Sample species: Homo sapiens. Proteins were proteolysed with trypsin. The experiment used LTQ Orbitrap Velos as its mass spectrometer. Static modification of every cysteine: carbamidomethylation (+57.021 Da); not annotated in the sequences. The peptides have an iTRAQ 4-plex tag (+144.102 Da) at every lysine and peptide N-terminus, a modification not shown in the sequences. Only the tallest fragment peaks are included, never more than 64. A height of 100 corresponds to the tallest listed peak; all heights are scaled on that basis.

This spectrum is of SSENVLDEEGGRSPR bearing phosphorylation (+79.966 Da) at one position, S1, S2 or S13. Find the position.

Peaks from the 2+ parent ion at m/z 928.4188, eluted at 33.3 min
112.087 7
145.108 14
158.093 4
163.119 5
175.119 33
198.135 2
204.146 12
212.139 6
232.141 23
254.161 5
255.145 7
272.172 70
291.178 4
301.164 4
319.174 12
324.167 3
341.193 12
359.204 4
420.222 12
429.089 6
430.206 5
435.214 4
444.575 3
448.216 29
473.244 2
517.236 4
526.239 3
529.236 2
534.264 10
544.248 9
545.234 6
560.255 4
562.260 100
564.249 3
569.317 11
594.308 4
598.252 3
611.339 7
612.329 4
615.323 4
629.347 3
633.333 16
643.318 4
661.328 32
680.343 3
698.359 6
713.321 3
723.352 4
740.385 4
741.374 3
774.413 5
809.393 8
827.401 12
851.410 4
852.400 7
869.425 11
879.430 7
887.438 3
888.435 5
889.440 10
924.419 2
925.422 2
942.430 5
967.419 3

Modification site S13, peptide SSENVLDEEGGRS(ph)PR. On the basis of b3 at 448.216, b4 at 562.260 and b5 at 661.328, the site that fits is S13, not S2. The ions b3 at 448.216, b4 at 562.260 and b5 at 661.328 fit S13 and not S1.

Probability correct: 99%
Ions assigned: b4 at 562.26, y2 at 272.17, y1 at 175.12, b5 at 661.33, b3 at 448.22, b1 at 232.14, a5 at 633.33, cleaved tag at 145.11, b2 at 319.17, a1 at 204.15, y3-H3PO4 at 341.19, a3 at 420.22, y8-H3PO4 at 869.43, a4 at 534.26, b7 at 889.44, b4-H2O at 544.25, imm(R-NH3) at 112.09, y6-H3PO4 at 611.34, prec-H3PO4²⁺ at 879.43, y2-NH3 at 255.15, b4-NH3 at 545.23, y2-H2O at 254.16, b6 at 774.41, b3-H2O at 430.21, y7-H3PO4 at 740.39, y8-H3PO4²⁺ at 435.21, b2-H2O at 301.16, a2 at 291.18, y1-NH3 at 158.09, b5-H2O at 643.32